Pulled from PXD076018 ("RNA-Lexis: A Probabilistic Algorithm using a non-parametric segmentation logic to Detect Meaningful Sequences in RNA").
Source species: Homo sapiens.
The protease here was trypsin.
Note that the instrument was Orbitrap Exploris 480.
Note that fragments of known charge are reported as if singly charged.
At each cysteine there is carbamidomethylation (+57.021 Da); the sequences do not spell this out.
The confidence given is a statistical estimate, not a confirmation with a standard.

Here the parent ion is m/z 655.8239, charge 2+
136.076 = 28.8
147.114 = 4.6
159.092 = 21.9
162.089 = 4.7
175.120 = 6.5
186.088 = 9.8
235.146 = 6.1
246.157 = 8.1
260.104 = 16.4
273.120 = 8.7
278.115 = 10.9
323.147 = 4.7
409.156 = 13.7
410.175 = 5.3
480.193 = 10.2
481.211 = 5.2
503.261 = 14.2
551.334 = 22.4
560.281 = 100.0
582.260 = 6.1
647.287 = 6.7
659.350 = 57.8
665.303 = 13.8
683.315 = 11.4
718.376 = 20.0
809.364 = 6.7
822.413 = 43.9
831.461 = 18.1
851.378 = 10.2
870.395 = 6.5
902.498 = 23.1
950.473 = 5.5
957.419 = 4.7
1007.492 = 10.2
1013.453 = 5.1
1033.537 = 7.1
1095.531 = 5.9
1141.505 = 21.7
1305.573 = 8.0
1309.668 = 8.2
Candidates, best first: {"(carb)-SFMALSQDIQK": 0.90}
Calculated mass: 1309.6336 Da | Precursor mass error: -0.3 ppm | Intensity explained: 21% | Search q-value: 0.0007 | Protein's organism: Homo sapiens | Observed mass: 1309.633 Da
Peak annotations: 147.11 (y1), 260.10 (b2-H2O), 278.12 (b2), 409.16 (b3), 480.19 (b4), 718.38 (y6), 831.46 (y7), 902.50 (y8), 1033.54 (y9)